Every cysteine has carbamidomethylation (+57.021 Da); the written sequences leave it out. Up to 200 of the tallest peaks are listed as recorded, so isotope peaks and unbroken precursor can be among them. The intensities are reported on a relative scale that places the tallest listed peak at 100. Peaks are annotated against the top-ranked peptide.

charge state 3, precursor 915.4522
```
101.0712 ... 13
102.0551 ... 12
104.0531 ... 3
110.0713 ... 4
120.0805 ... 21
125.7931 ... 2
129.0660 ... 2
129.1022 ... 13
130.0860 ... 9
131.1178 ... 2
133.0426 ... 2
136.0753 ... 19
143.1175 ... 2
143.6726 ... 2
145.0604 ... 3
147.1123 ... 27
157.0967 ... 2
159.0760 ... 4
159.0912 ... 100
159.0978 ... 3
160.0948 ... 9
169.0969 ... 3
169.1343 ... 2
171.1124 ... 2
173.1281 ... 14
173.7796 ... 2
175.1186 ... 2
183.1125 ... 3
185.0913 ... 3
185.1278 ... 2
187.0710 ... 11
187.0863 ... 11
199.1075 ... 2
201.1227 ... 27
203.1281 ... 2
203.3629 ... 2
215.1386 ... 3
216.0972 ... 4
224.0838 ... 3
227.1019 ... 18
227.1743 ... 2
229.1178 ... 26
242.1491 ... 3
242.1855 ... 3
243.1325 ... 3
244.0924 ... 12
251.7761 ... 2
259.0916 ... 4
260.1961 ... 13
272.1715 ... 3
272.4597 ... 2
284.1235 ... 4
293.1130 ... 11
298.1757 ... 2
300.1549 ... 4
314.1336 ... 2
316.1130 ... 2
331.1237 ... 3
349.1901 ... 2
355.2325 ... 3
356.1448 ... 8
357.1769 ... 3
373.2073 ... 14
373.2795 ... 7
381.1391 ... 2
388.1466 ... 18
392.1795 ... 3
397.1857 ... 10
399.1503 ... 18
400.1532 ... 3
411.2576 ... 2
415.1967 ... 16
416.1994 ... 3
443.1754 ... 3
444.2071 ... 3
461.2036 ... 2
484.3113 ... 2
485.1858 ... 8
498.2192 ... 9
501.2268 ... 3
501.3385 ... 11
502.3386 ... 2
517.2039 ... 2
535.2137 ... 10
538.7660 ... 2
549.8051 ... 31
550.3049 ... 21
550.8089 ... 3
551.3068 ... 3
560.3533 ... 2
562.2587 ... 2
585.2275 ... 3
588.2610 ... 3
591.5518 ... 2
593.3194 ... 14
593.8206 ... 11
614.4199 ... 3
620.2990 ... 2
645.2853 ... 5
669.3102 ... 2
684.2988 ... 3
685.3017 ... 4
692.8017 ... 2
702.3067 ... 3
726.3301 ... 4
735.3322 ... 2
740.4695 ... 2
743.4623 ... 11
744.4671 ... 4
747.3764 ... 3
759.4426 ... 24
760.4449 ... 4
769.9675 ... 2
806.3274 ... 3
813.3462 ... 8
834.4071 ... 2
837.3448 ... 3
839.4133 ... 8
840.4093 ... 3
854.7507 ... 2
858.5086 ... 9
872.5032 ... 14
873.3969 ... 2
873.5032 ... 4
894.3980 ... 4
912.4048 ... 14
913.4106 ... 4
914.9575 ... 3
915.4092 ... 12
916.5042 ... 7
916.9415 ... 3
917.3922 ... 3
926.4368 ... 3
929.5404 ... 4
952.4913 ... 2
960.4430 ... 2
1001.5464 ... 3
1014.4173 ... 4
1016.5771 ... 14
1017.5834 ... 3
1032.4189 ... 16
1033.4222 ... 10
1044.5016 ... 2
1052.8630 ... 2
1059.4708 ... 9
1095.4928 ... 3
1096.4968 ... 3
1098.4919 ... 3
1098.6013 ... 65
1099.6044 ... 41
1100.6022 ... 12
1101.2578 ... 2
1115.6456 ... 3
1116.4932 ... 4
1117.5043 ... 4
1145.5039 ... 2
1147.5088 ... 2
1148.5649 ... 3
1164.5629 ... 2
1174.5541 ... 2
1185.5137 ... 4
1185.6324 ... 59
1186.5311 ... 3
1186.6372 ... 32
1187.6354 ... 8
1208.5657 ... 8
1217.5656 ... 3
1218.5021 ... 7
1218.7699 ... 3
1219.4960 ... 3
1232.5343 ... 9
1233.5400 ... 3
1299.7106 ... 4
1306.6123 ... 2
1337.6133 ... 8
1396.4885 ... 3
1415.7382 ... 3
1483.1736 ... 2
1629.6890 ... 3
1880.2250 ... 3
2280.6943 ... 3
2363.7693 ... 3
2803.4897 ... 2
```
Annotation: 147.1123 is y1 +K | 260.1961 is y2 +L | 373.2795 is y3 +L | 501.3385 is y4 +Q | 614.4199 is y5 +I | 743.4623 is y6 +E | 872.5032 is y7 +E | 1001.5464 is y8 +E | 1098.6013 is y9 +P | 549.8051 is y9++ | 1185.6324 is y10 +S | 593.3194 is y10++ | 839.4133 is y22+++ | 229.1178 is b2 +EV | 415.1967 is b3 +W | 813.3462 is b7 | 912.4048 is b8 +V | 1059.4708 is b9 +F | 1116.4932 is b10 +G | 129.1022 is y1-H2O | 130.0860 is y1-NH3 | 242.1855 is y2-H2O | 484.3113 is y4-NH3 | 397.1857 is b3-H2O | 894.3980 is b8-H2O | 1098.4919 is b10-H2O | 1185.5137 is b11-H2O | 1629.6890 is b15-NH3 | 102.0551 is a1 | 201.1227 is a2 | 145.0604 is GS internal | 157.0967 is SP-CO internal | 159.0760 is EG-CO internal | 185.0913 is SP internal | 187.0710 is EG internal | 199.1075 is PE-CO internal | 215.1386 is EI-CO internal | 216.0972 is SQ internal | 227.1019 is PE internal | 227.1743 is LL internal | 242.1491 is IQ internal | 243.1325 is EI internal | 244.0924 is QD internal | 259.0916 is EE internal | 284.1235 is PEG internal | 298.1757 is ISP internal | 314.1336 is SPE internal | 331.1237 is SQD internal | 355.2325 is IQL internal | 356.1448 is PEE internal | 357.1769 is QDI internal | 388.1466 is GSQD internal | 399.1503 is PEGD internal | 443.1754 is SPEE internal | 444.2071 is SQDI internal | 485.1858 is PEEE internal | 498.2192 is PEGDV internal | 645.2853 is PEGDVF internal | 726.3301 is PEEEIQ internal | 101.0712 is imm(Q) | 120.0805 is imm(F) | 159.0912 is imm(W) | 160.0948 is imm(W) 13C | 400.1532 is PEGD internal 13C | 416.1994 is b3 13C | 502.3386 is y4 13C | 550.3049 is y9++ 13C | 550.8089 is y9++ 13C2 | 551.3068 is y9++ 13C3 | 593.8206 is y10++ 13C | 744.4671 is y6 13C | 873.5032 is y7 13C | 913.4106 is b8 13C | 1099.6044 is y9 13C | 1100.6022 is y9 13C2 | 1117.5043 is b10 13C | 1186.6372 is y10 13C | 1187.6354 is y10 13C2
Proposed sequence: EVWPEGDVFGSQDISPEEEIQLLK - very likely, 90%
Chemical formula: C123H186N28O43
Precursor error: +4.3 ppm
Cleavages seen: 16 of 23
Protein match: Protein timeless homolog (TIMELESS, Q9UNS1)
Species: Homo sapiens
Order taken from the database: E1-V2, P4-D7, S11-I14

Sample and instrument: Sample organism: Homo sapiens. Sample conditions: method: strong cation exchange fractionation; extract: strong cation exchange peptide fraction; fraction: SCX fraction 3. The sample was digested using trypsin. Ions fragmented via HCD.